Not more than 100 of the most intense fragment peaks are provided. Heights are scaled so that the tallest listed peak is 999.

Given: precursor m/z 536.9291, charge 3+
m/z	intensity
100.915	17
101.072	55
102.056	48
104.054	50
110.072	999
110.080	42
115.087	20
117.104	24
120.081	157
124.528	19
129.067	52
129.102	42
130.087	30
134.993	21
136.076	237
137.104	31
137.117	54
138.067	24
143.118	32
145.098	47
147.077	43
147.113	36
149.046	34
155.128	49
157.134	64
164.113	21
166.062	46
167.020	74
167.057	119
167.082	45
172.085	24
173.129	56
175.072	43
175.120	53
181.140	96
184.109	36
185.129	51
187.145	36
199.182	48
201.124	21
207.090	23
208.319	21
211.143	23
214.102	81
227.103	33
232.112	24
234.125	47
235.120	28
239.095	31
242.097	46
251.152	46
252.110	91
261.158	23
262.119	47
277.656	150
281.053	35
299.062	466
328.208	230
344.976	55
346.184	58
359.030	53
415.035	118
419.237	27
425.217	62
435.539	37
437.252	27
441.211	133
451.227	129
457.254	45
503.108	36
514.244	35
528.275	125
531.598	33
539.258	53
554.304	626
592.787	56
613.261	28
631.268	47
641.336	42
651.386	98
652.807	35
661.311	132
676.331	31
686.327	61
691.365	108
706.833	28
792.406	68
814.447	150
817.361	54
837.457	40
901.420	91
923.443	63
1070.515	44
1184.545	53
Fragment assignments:
mz,ion
181.140,y1
328.208,y2
457.254,y3
554.304,y4
277.656,y4 2+
691.365,y5
346.184,y5 2+
792.406,y6
923.443,y7
1070.515,y8
1184.545,y9
592.787,y9 2+
661.311,y10 2+
441.211,y10 3+
175.072,b2
425.217,b4
539.258,b5
686.327,b6
817.361,b7
164.113,y1-NH3
652.807,y10-NH3 2+
147.077,a2
173.129,internal SI-CO
201.124,internal SI
227.103,internal PE
234.125,internal NF-CO
235.120,internal HP
251.152,internal IH
252.110,internal HN
262.119,internal NF
102.056,immonium E
104.054,immonium M
110.072,immonium H
120.081,immonium F
Rank 1: SSIHNFMTHPEFR(+6.02) [99%]
Calculated mass: 1607.7610 Da | Mass error: +2.8 ppm | Intensity explained: 53% | Bonds covered: 11 of 12 | Precursor neutral mass: 1607.765 Da | Residues the ladder does not order: none

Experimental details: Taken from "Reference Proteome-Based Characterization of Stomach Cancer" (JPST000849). The sample was taken from Homo sapiens. Sample details: strain: SNU-16; material: cells; health: stomach cancer; fraction: fraction 6. The digesting enzyme was trypsin. The spectra come from Q Exactive, and fragmentation was by HCD.